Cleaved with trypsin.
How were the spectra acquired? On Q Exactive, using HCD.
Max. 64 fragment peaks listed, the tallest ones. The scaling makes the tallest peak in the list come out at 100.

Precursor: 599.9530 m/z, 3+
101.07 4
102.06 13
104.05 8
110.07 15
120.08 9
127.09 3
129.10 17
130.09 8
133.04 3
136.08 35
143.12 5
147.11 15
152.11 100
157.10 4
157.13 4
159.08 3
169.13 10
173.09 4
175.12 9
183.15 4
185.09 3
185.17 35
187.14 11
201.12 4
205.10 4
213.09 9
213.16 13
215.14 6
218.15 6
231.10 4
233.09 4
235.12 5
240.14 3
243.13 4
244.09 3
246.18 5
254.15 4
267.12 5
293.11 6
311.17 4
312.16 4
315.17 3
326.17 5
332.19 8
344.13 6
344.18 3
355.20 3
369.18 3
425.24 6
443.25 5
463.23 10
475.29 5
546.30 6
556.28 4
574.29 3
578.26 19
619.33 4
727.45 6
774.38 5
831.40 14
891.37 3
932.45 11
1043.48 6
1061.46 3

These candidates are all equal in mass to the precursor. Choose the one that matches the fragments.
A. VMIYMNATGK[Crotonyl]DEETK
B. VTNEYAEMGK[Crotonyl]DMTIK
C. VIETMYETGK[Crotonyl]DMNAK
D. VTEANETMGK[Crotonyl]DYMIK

The answer is VIETMYETGK[Crotonyl]DMNAK, option C. b and y ions matched to peaks: 1 for A, 3 for B, 11 for C and 2 for D.

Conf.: 99%
Interpreted peaks: 185.17 [a2]; 136.08 [imm Y]; 578.26 [y5]; 129.10 [y1-18]; 147.11 [y1]; 831.40 [y7]; 102.06 [imm E]; 213.16 [b2]; 932.45 [y8]; 463.23 [y4]; 104.05 [imm M]; 130.09 [y1-17]; 332.19 [y3]; 218.15 [y2]; 1043.48 [y9-18]; 425.24 [b4-18]; 774.38 [y6]; 326.17 [IET-18 internal]; 443.25 [b4]; 201.12 [y2-17]; 556.28 [b5-18]; 315.17 [y3-17]; 369.18 [GK[Crotonyl]D internal]; 344.18 [IET internal]; 355.20 [TGK[Crotonyl] internal]; 574.29 [b5]